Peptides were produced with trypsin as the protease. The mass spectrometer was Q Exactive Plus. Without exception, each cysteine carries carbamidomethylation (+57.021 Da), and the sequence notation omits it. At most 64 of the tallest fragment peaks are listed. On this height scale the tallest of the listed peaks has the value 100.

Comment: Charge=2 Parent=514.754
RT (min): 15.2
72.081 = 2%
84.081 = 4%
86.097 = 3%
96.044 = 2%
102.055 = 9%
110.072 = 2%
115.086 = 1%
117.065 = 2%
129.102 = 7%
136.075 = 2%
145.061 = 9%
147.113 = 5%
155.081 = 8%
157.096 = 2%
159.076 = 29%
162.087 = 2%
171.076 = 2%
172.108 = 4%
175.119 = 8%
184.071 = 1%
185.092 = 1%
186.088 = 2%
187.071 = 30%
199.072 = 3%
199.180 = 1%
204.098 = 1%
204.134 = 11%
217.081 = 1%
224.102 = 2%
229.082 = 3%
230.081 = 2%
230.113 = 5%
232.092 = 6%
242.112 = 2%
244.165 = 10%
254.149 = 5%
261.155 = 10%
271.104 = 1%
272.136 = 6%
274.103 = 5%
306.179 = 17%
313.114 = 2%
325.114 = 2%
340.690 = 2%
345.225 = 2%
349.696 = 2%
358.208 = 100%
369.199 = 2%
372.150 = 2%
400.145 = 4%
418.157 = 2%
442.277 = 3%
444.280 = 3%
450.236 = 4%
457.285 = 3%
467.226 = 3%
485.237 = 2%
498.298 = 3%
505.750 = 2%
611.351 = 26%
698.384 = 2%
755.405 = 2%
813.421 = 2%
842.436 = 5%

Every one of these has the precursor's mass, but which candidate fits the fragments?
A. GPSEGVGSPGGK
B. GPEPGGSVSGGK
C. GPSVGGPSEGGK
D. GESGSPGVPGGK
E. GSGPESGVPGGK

Choice D, GESGSPGVPGGK.

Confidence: near certain
Peak annotations:
72.081: imm. V
84.081: imm. K-17
102.055: imm. E
117.065: internal SG-28
129.102: y1-18
145.061: internal SG
147.113: y1
155.081: internal PG
157.096: internal GV
159.076: a2
185.092: internal SP
187.071: b2
199.072: internal ES-18
204.134: y2
217.081: internal ES
224.102: internal GSP-18
232.092: internal SGS
242.112: internal GSP
254.149: internal PGV
261.155: y3
274.103: b3
306.179: y7^2
313.114: b4-18
340.690: y8-18^2
349.696: y8^2
358.208: y4
369.199: y9-18^2
400.145: b5-18
418.157: b5
505.750: prec-18^2
611.351: y7
698.384: y8
755.405: y9
842.436: y10